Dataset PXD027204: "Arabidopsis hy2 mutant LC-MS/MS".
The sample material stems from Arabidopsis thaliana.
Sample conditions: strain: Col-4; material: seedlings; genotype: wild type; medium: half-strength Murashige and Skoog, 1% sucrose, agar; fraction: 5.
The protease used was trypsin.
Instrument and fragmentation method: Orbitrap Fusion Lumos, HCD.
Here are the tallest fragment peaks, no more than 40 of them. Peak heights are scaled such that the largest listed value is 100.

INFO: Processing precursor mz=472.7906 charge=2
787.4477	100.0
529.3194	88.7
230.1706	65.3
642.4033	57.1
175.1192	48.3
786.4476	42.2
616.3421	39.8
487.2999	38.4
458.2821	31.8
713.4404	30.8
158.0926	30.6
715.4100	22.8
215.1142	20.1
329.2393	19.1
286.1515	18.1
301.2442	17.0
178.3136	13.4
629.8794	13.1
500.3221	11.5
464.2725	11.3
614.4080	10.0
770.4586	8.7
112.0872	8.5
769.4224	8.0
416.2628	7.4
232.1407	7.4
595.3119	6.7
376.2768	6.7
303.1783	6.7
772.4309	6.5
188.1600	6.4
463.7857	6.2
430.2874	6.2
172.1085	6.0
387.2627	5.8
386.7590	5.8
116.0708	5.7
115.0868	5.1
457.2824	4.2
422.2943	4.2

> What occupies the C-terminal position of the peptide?
Arginine, written R.

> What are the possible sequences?
(+229.16)-VEAIAGR
Conf.: 99%
Competing matches: none

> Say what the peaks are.
Imm-R-17 (112.0872), y1-17 (158.0926), y1 (175.1192), y2-17 (215.1142), intact tag (230.1706), y2 (232.1407), y3-17 (286.1515), a1 (301.2442), y3 (303.1783), b1 (329.2393), y4 (416.2628), a2 (430.2874), b2 (458.2821), precursor-18^2+ (463.7857), precursor-17^2+ (464.2725), y5 (487.2999), b3 (529.3194), a4 (614.4080), y6 (616.3421), b4 (642.4033), b5 (713.4404), b6 (770.4586)

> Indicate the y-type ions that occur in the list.
y1, y2, y3, y4, y5 and y6.